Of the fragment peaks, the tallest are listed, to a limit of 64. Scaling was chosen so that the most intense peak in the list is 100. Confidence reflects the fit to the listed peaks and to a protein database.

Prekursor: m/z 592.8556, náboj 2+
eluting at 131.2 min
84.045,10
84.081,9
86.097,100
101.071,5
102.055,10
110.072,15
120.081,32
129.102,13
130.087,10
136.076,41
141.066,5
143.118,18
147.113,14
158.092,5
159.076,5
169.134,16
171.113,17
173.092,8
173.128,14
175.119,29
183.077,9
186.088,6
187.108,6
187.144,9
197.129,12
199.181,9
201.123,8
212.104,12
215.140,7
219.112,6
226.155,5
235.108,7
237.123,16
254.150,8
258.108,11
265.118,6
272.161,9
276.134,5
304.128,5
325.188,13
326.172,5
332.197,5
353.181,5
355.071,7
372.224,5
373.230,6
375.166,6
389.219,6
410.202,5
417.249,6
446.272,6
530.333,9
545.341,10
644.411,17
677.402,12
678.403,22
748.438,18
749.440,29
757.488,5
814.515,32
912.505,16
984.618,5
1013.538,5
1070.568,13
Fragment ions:
| m/z | ion |
|---|---|
| 84.05 | Imm-E-H2O |
| 86.10 | Imm-L/I |
| 102.06 | a1 |
| 158.09 | y1-NH3 |
| 173.09 | a2 |
| 175.12 | y1 |
| 183.08 | b2-H2O |
| 254.15 | internal-ALS-H2O |
| 258.11 | b3 |
| 272.16 | internal-ALS |
| 353.18 | b4-H2O |
| 410.20 | b5-H2O |
| 446.27 | y4 |
| 545.34 | y5 |
| 644.41 | y6 |
| 757.49 | y7 |
| 814.52 | y8 |
| 984.62 | y10 |
Candidate peptides:
1. EAGIGIVVALSR (99%)
Modifications: none | Calculated mass: 1183.6925 Da | Intensity explained: 36% | Bonds covered: 8 of 11 | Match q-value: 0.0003 | From protein: TOG domain-containing protein (gcn-1, B3CJ34) | Protein positions: 324-335 | Organism: Caenorhabditis elegans | Neutral mass: 1183.697 Da | Stretches of unproven order: E1-A2, A9-S11

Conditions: The study's record names Caenorhabditis elegans and Homo sapiens. The proteins were cleaved with trypsin. The peptide ions were fragmented by HCD; the mass spectrometer was Q Exactive HF.